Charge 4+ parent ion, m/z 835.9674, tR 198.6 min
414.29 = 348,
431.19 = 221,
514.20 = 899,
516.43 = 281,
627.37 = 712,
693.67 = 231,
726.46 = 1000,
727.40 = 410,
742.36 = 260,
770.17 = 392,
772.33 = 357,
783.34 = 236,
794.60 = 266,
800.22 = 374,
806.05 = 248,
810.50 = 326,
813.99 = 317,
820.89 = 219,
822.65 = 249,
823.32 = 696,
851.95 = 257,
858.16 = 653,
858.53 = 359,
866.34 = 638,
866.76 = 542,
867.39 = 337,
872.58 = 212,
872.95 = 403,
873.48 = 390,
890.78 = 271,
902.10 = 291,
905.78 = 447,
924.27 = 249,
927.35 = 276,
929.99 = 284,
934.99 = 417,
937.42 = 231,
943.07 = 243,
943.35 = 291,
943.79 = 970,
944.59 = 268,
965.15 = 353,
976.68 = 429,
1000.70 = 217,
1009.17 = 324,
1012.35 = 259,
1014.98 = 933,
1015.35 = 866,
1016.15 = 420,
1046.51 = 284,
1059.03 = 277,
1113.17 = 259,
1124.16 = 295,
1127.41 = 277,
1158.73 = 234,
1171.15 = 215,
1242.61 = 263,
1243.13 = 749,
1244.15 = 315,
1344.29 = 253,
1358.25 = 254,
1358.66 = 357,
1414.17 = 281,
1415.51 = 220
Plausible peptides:
#1 AVKDQIDAIYHQTGVRPLVFYSIVLPEIR | high
Modifications: none; Molecular formula: C155H246N40O42; Precursor error: +1.8 ppm; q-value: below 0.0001; Observed mass: 3339.840 Da; Order taken from the database: A1-K3, Q5-D7, A8-T13, G14-V15, R16-Y21, S22-I23, P26-R29
What each peak is: 414.29 -> b4; 514.20 -> y4; 627.37 -> y5; 726.46 -> y6; 727.40 -> y6 M+1; 806.05 -> b21^3+; 820.89 -> b15^2+; 851.95 -> y14^2+ or y22-H2O^3+; 858.16 -> y22^3+; 872.58 -> b23^3+; 905.78 -> b24^3+; 929.99 -> y16^2+; 937.42 -> b9-NH3 or b25-H2O^3+; 943.35 -> b25^3+; 976.68 -> y25^3+; 1014.98 -> y26^3+; 1414.17 -> b25^2+

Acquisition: Sample: Escherichia coli. Recorded for this sample: material: cells. Peptides were produced with trypsin as the protease. These spectra were measured on LTQ Orbitrap Elite. The fragment scans are low resolution (about ±0.5 m/z).